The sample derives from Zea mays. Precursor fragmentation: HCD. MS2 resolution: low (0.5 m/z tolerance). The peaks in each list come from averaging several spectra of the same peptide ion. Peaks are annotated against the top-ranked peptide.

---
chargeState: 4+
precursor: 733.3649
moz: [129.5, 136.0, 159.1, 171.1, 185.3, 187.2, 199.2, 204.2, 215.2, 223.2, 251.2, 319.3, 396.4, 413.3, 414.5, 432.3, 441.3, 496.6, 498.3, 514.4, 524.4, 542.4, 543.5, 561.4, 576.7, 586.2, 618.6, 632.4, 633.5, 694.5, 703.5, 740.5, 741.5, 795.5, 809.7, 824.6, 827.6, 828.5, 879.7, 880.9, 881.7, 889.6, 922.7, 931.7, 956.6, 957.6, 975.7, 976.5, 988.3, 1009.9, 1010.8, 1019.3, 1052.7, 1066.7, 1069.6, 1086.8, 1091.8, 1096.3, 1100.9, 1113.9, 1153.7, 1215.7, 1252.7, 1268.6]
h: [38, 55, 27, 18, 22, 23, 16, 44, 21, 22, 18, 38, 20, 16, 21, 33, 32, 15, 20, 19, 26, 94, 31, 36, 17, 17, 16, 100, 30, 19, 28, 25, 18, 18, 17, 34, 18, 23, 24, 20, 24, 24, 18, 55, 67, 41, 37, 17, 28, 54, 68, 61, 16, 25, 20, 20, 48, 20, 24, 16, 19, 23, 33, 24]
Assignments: y2 +GK 204.2, y3 +D 319.3, y4 +I 432.3, y5 +E 561.4, y6 +A 632.4, y11 1153.7, y12 +D 1268.6, y13(2+) +H 703.5, y15(2+) +LE 824.6, y17(2+) +TI 931.7, y18(2+) +L 988.3, y19(2+) +E 1052.7, y20(2+) +S 1096.3, b4 441.3, b5 +T 542.4, b7 +PT 740.5, b8 +S 827.6, b8(2+) 414.5, b9 +E 956.6, b10 +L 1069.6, b16(2+) 889.6, b18(2+) +GD 975.7, b19(2+) +S 1019.3, b20(2+) +Y 1100.9, y2-NH3 187.2, y13-H2O(2+) 694.5, b5-H2O 524.4, b20-H2O(2+) 1091.8, a4 413.3, Imm-Y 136.0, b5 iso1 543.5, y6 iso1 633.5, b9 iso1 957.6
Suggested sequence: RNGITPTSELTILEHDGDSYVAEIDGK
Certainty: confident
Close rivals: none found
Elemental formula: C125H200N34O47 | Calculated monoisotopic mass: 2929.4305 Da | Cleavages seen: 18 of 26